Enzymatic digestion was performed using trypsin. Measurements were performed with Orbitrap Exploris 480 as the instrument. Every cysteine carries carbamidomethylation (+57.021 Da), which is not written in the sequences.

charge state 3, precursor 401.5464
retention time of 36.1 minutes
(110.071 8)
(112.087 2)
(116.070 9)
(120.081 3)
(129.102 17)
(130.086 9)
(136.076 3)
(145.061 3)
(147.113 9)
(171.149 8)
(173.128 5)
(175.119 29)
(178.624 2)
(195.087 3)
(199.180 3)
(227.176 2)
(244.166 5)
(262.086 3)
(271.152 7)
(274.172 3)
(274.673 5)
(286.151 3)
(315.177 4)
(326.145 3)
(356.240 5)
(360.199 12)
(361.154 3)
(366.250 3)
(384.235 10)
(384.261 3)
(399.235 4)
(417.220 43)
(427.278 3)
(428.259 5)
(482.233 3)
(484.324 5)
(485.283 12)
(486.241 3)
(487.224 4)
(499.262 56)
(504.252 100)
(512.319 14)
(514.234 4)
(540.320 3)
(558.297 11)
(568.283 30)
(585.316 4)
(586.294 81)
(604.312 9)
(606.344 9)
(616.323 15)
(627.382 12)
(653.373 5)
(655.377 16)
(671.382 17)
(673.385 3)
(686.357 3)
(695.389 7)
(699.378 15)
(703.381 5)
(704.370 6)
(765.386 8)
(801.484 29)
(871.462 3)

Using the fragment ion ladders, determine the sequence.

Precursor at m/z 401.5464 and 3+, hence neutral mass 1201.617 Da.

y series | from C-terminus | start H2O + H+ (19.018):
y1 175.119: +156.101 = R
y3 360.199: +185.080 = a gap (could be A + N, or G + Q, in either order)
y4 417.220: +57.021 = G
y5 504.252: +87.032 = S
y7 704.370: +200.118 = a gap (could be L/I + S, or T + V, in either order)
Between the last y ion and the whole peptide (MH+): 498.25 = a gap, left open

b ladder from the N-terminus, baseline proton = 1.007:
b2 271.152: +270.145 = a gap (could be N + R, in either order)
b3 384.235: +113.083 = L/I
b4 499.262: +115.027 = D
b5 586.294: +87.032 = S
b6 699.378: +113.084 = L/I

From these steps alone: [gap 270.145]LDSLSG[gap 185.080]R. L = Leu or Ile.

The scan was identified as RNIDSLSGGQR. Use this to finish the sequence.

270.145 = RN (calculated 270.144)
185.080 = GQ (calculated 185.080)
Peptide mass: 1201.616 Da (calculated).

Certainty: confident, 99%
Interpreted peaks: 504.25 [y5], 586.29 [b5], 499.26 [b4], 417.22 [y4], 568.28 [b5-H2O], 175.12 [y1], 671.38 [a6], 699.38 [b6], 360.20 [y3], 558.30 [a5], 384.24 [b3], 271.15 [b2], 704.37 [y7], 356.24 [a3], 487.22 [y5-NH3], 145.06 [SG internal], 482.23 [b4-NH3], 486.24 [y5-H2O], 686.36 [y7-H2O], 286.15 [y2-NH3], 112.09 [R-NH3 immonium]